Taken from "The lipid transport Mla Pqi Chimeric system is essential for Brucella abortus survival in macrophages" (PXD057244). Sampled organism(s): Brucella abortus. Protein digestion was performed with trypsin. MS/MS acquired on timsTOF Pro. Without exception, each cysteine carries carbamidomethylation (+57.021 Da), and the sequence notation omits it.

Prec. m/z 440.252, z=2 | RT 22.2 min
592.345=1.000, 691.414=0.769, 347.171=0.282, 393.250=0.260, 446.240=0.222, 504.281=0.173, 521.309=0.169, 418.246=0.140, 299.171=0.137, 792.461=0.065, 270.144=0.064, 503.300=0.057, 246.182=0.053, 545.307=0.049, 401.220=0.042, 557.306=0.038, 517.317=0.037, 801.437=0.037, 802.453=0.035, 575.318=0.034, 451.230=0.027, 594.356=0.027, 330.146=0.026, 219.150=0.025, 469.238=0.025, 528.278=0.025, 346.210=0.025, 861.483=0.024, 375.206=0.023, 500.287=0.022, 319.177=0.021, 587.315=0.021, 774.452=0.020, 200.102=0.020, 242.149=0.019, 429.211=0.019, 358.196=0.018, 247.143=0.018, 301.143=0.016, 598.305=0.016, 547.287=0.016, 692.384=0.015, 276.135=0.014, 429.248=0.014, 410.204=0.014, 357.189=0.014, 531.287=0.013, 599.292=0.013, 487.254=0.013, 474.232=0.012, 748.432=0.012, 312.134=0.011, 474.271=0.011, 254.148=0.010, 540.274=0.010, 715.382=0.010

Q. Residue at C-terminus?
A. K = lysine.

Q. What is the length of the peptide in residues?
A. 8 residues long.

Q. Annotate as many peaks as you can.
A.
246.182	y2
393.250	y3
521.309	y4
592.345	y5
691.414	y6
346.210	y6^2
792.461	y7
487.254	b5
503.300	y4-18
504.281	y4-17
575.318	y5-17
774.452	y7-18
270.144	b3-18
469.238	b5-18
715.382	b7-18
200.102	AQ internal
219.150	FV-28 internal
247.143	FV internal
276.135	QF internal
299.171	VAQ internal
347.171	AQF internal
375.206	QFV internal
446.240	VAQF internal

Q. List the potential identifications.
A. STVAQFVK
Confidence: 0.99
Not ruled out: n/a

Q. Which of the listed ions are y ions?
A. y2, y3, y4, y5, y6 and y7.